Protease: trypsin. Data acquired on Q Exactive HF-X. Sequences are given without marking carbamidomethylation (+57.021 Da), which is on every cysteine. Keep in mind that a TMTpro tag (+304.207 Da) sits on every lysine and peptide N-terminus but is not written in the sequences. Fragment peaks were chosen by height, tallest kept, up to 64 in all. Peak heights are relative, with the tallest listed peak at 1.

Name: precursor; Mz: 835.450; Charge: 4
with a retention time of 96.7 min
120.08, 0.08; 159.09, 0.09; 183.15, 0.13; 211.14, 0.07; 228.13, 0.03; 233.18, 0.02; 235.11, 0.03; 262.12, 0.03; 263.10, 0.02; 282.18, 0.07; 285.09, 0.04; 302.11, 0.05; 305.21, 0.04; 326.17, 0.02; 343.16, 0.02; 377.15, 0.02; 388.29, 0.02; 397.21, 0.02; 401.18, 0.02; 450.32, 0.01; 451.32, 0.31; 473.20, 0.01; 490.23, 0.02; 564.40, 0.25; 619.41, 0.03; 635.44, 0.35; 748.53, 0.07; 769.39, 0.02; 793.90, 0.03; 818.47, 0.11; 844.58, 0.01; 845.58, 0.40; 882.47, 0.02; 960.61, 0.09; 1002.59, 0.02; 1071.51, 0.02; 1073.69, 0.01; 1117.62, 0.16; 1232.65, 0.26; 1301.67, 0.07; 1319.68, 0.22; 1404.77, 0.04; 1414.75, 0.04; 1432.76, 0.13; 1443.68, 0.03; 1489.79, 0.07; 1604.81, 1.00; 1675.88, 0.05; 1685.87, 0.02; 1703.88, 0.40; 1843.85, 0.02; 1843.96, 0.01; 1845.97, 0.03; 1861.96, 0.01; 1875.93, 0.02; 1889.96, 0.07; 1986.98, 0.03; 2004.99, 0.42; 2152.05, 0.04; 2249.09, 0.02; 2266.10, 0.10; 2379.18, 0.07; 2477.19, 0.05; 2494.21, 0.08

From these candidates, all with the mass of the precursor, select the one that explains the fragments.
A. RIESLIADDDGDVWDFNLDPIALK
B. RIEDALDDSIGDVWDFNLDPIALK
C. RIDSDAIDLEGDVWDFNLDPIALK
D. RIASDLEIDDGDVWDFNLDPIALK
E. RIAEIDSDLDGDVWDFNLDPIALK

RIEDALDDSIGDVWDFNLDPIALK, choice B.

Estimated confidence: 0.99
Interpreted peaks:
ion	m/z
y1	451.32
y2	564.40
y3	635.44
y4	748.53
y5	845.58
y6	960.61
y7	1073.69
b4	818.47
b6	1002.59
b7	1117.62
b8	1232.65
b9	1319.68
b10	1432.76
b11	1489.79
b12	1604.81
b13	1703.88
b14	1889.96
b15	2004.99
b16	2152.05
b17	2266.10
b18	2379.18
b19	2494.21
b9-18	1301.67
b10-18	1414.75
b12-18^2	793.90
b13-18	1685.87
b15-18	1986.98
b17-17	2249.09
b19-17	2477.19
a10	1404.77
a13	1675.88
a14	1861.96
PI-28 internal	183.15
PI internal	211.14
NL internal	228.13
DF-28 internal	235.11
FN internal	262.12
DF internal	263.10
PIA internal	282.18
WD internal	302.11
LDP internal	326.17
NLD internal	343.16
DFN internal	377.15
DPIA internal	397.21
DVW internal	401.18
DFNL internal	490.23
imm(F)	120.08
imm(W)	159.09
tag ion	305.21